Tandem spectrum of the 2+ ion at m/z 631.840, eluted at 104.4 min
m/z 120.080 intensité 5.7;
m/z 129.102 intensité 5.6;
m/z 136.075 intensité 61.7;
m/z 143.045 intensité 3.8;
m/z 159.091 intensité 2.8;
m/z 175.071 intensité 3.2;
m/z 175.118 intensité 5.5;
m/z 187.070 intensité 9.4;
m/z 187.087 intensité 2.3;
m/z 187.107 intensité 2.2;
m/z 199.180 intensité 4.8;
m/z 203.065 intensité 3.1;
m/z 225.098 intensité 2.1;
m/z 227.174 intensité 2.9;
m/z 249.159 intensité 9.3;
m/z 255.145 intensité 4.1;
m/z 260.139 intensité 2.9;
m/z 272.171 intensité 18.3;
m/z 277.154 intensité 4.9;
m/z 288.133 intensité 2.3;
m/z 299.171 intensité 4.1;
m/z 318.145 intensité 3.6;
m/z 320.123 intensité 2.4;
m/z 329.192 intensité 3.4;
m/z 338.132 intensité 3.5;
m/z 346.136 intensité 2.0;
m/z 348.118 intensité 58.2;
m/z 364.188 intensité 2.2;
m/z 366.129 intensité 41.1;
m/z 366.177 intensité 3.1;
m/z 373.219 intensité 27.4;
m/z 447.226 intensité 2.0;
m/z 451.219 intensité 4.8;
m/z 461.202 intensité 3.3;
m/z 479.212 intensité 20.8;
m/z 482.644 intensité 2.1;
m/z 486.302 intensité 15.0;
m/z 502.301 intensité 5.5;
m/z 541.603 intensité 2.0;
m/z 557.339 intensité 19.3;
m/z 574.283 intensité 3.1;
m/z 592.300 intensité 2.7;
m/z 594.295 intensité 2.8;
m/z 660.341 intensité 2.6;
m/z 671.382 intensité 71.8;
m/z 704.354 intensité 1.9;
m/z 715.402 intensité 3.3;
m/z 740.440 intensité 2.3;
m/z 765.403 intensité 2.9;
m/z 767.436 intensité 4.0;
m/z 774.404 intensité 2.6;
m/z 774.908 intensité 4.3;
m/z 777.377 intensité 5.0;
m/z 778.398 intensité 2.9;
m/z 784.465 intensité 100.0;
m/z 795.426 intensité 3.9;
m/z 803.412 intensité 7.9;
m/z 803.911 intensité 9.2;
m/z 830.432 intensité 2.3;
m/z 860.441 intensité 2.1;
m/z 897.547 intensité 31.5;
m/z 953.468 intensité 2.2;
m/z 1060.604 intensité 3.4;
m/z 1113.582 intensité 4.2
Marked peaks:
175.118 → y1
272.171 → y2
373.219 → y3
486.302 → y4
557.339 → y5
671.382 → y6
784.465 → y7
897.547 → y8
1060.604 → y9
203.065 → b2
366.129 → b3
479.212 → b4
592.300 → b5
777.377 → b7
255.145 → y2-NH3
767.436 → y7-NH3
348.118 → b3-H2O
461.202 → b4-H2O
574.283 → b5-H2O
175.071 → a2
338.132 → a3
451.219 → a4
199.180 → int IL-CO
227.174 → int IL
249.159 → int YI-CO
277.154 → int YI
299.171 → int LNA
364.188 → int SYI
136.075 → immonium Y
Proposed peptide: DSYILNAITPR, 50%; alternatively DSYIINAITPR, 50%
These differ only by I and L, which have the same mass.
Precursor neutral mass: 1261.665 Da

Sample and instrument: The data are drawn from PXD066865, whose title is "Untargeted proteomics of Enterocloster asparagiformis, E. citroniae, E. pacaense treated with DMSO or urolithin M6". Proteins were proteolysed with trypsin. The instrument in this experiment was Orbitrap Fusion.